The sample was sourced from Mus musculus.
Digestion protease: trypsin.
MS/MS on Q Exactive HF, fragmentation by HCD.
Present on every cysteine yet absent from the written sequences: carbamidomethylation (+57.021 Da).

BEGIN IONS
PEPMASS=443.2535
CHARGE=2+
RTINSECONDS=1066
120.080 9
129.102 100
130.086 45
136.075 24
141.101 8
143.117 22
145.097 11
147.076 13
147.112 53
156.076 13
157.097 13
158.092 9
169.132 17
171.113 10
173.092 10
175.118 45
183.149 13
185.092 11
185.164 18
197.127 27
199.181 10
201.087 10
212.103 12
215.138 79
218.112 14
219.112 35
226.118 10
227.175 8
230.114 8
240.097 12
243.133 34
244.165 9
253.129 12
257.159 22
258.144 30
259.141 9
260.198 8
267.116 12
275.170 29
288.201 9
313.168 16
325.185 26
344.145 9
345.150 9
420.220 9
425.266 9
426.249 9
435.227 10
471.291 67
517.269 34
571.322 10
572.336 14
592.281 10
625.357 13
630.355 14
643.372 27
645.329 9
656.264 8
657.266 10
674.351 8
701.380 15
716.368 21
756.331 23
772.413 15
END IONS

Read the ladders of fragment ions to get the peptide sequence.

The precursor m/z of 443.2535 at charge 2+ translates to a neutral mass of 884.492 Da.

y ladder from the C-terminus, baseline water + proton = 19.018:
y1 147.112: +128.094 = K
y2 275.170: +128.058 = Q
y4 471.291: +196.121 = a gap, perhaps P + V
y5 572.336: +101.045 = T
y6 643.372: +71.036 = A
y7 772.413: +129.041 = E
End of the y ladder to MH+: 113.09 = L/I

Combined: LEAT[196.121 Da]QK. These steps give only the mass of each gap. Each L may be isoleucine.

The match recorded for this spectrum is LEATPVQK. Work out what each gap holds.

- PV: calculated 196.121, observed 196.121
The peptide's calculated mass is 884.497 Da.

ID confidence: 99%
Interpreted peaks: 129.102 = y1-18, 130.086 = y1-17, 147.112 = y1, 215.138 = a2, 243.133 = b2, 257.159 = y2-18, 258.144 = y2-17, 275.170 = y2, 325.185 = PVQ internal, 471.291 = y4, 572.336 = y5, 625.357 = y6-18, 643.372 = y6, 772.413 = y7